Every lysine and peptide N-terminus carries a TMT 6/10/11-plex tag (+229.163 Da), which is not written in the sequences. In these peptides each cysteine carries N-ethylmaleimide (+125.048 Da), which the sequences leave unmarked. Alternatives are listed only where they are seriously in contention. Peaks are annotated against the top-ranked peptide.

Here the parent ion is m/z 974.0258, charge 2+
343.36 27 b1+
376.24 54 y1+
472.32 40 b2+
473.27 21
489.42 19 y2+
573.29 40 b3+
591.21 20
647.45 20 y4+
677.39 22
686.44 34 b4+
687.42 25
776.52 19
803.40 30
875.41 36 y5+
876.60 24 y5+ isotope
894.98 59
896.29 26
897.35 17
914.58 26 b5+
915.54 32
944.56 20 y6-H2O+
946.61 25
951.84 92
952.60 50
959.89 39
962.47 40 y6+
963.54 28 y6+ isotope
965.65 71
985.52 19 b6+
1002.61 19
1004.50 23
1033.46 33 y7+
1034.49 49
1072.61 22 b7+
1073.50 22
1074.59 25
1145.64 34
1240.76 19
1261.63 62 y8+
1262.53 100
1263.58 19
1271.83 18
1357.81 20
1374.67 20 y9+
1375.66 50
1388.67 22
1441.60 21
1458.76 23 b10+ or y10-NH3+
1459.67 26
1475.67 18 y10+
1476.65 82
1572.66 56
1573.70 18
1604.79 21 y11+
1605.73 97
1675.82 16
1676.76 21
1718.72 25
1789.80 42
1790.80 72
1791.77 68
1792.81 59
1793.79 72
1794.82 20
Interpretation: IETLCASCSALK [secure]
Modified residues: only the fixed ones | Precursor error: +5.7 ppm | Cleavages seen: 10 of 11 | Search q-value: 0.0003 | Protein match: Utrophin (Utrn, E9Q6R7) | Precursor neutral mass: 1946.037 Da

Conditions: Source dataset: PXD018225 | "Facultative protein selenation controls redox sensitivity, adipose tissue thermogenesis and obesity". This one is from Mus musculus. enzyme=trypsin. Peptides were fragmented with CID and the spectra were recorded on LTQ Orbitrap Velos. The fragment scans are low resolution (about ±0.5 m/z).